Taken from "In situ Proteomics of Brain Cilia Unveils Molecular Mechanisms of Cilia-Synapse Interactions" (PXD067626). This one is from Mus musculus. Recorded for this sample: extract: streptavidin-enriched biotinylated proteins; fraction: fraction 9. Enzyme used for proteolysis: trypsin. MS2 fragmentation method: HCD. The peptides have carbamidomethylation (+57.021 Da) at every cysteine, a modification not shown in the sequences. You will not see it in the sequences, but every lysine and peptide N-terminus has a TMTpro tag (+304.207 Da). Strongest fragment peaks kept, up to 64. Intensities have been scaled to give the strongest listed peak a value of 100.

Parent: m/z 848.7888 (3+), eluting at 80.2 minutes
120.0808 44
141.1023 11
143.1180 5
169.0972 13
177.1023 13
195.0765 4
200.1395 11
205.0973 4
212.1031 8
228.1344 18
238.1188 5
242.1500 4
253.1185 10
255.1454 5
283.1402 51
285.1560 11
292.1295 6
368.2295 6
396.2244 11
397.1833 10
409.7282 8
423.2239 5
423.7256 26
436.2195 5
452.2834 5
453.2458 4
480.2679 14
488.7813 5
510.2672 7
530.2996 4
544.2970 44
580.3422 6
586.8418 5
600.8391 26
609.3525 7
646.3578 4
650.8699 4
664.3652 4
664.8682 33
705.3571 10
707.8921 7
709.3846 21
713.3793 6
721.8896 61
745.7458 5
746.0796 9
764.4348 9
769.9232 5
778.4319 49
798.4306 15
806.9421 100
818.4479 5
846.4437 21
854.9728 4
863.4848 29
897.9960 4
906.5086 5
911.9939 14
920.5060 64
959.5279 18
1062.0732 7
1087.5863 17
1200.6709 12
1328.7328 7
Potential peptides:
* FQEHLQLQNLGINPANIGFS [very high, 99%]
Monoisotopic mass: 2543.3457 Da; Mass error: -0.4 ppm; Bonds covered: 15 of 19; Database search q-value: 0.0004; Observed mass: 2543.345 Da; Termini: one end was not made by the enzyme; Order taken from the database: P14-N16, I17-G18, F19-S20
Matched peaks:
120.0808 44 Imm-F
141.1023 11 internal PA-CO
143.1180 5 unknown
169.0972 13 internal PA
177.1023 13 internal GF-CO
195.0765 4 unknown
200.1395 11 internal NL-CO
205.0973 4 internal GF
212.1031 8 internal NP
228.1344 18 internal NL
238.1188 5 unknown
242.1500 4 internal LQ
253.1185 10 y2
255.1454 5 unknown
283.1402 51 internal NPA
285.1560 11 internal NLG
292.1295 6 y3-H2O
368.2295 6 unknown
396.2244 11 internal INPA
397.1833 10 internal NPAN
409.7282 8 unknown
423.2239 5 y4
423.7256 26 b4++
436.2195 5 unknown
452.2834 5 b1
453.2458 4 internal PANIG
480.2679 14 b5++
488.7813 5 unknown
510.2672 7 unknown
530.2996 4 unknown
544.2970 44 b6++
580.3422 6 b2
586.8418 5 unknown
600.8391 26 b7++
609.3525 7 unknown
646.3578 4 unknown
650.8699 4 unknown
664.3652 4 unknown
664.8682 33 b8++
705.3571 10 y7
707.8921 7 unknown
709.3846 21 b3
713.3793 6 b9-NH3++
721.8896 61 b9++
745.7458 5 unknown
746.0796 9 unknown
764.4348 9 unknown
769.9232 5 b10-NH3++
778.4319 49 b10++
798.4306 15 b11-NH3++
806.9421 100 b11++
818.4479 5 a4
846.4437 21 b4
854.9728 4 b12-NH3++
863.4848 29 b12++
897.9960 4 unknown
906.5086 5 unknown
911.9939 14 b13-NH3++
920.5060 64 b13++
959.5279 18 b5
1062.0732 7 unknown
1087.5863 17 b6
1200.6709 12 b7
1328.7328 7 b8